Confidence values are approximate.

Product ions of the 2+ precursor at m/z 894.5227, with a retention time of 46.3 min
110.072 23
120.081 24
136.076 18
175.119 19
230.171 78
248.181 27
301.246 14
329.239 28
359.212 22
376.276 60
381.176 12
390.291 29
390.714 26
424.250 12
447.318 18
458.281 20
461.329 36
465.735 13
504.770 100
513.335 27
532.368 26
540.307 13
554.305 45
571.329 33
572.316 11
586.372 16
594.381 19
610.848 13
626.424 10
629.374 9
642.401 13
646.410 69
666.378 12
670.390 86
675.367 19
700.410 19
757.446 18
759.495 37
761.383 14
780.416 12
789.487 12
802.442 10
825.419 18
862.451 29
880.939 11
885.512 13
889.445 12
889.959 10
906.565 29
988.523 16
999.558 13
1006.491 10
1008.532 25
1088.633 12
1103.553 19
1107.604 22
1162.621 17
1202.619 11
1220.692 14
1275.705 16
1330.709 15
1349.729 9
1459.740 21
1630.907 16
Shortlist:
1. [+229.1629]-EVLEGLEYLHK[+229.1629] (firm)
Modified residues: a TMT 6/10/11-plex tag on the N-terminus and a TMT 6/10/11-plex tag on K11
Molecular formula: C77[13C]8H136N16[15N]2O23
Mass error: +4.1 ppm
Bonds covered: 7 of 10
Source protein: Serine/threonine-protein kinase OSR1 (Oxsr1, A0A8I5ZNK2)
Position in protein: 129-139
Residues whose order the peaks leave open: L3-E4, G5-E7
Explained peaks: 110.07 is H immonium, 136.08 is Y immonium, 230.17 is intact tag, 359.21 is b1, 376.28 is y1, 458.28 is b2, 513.34 is y2, 626.42 is y3, 700.41 is b4, 789.49 is y4, 885.51 is prec-H2O 2+, 999.56 is b7, 1088.63 is y7, 1162.62 is b8, 1275.71 is b9

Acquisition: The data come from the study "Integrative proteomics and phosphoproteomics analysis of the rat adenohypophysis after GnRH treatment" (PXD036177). organism=Rattus norvegicus. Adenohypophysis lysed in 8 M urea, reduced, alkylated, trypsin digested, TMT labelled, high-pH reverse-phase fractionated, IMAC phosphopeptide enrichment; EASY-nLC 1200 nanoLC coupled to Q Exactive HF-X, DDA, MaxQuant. Conditions of this sample: material: adenohypophysis; multiplexed conditions: negative control and GnRH (gonadorelin) treated. Protease: trypsin. Acquired with HCD fragmentation.